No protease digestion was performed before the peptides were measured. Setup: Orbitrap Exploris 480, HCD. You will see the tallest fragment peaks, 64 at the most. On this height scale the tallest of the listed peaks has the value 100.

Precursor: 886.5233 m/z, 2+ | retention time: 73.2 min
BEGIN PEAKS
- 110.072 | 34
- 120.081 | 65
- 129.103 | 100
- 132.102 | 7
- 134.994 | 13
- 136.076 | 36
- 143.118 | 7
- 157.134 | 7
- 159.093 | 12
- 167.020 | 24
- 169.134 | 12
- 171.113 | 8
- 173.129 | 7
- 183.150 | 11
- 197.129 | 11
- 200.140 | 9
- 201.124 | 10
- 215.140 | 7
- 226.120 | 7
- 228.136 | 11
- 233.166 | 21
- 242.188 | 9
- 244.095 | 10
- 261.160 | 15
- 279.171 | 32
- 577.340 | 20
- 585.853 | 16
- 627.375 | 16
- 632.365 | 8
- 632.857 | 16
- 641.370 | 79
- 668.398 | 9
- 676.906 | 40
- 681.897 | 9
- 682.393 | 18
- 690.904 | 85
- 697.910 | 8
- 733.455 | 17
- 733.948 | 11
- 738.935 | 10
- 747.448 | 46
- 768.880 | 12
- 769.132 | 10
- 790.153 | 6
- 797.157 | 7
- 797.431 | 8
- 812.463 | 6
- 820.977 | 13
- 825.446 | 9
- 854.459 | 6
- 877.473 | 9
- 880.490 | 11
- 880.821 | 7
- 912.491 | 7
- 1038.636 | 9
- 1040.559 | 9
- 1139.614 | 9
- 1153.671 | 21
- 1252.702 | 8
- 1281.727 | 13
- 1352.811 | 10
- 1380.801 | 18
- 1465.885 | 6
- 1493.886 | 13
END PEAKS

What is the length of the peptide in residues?
The peptide has 15 residues.

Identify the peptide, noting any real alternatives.
KLSVIRNLNDQVLFI
ID confidence: 99%
Next best: n/a

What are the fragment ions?
120.081: imm F, 132.102: y(1), 173.129: internal-LS-CO, 200.140: internal-NL-CO, 201.124: internal-LS, 228.136: internal-NL, 242.188: b(2), 244.095: internal-DQ, 261.160: y(2)-H2O, 279.171: y(2), 577.340: b(10)++, 632.365: b(11)-H2O++, 632.857: b(11)-NH3++, 641.370: b(11)++, 681.897: b(12)-H2O++, 682.393: b(12)-NH3++, 690.904: b(12)++, 738.935: b(13)-NH3++, 747.448: b(13)++, 812.463: b(14)-NH3++, 820.977: b(14)++, 1038.636: b(9), 1153.671: b(10), 1281.727: b(11), 1352.811: a(12), 1380.801: b(12), 1465.885: a(13), 1493.886: b(13)

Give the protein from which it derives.
Interleukin-18 (IL18, Q14116, Homo sapiens), residues 44 to 58.

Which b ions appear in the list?
b2, b9, b10, b11, b12, b13 and b14.

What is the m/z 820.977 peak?
The ion at m/z 820.977 is b(14)++, corresponding to the first 14 residues (KLSVIRNLNDQVLF), charge 2+.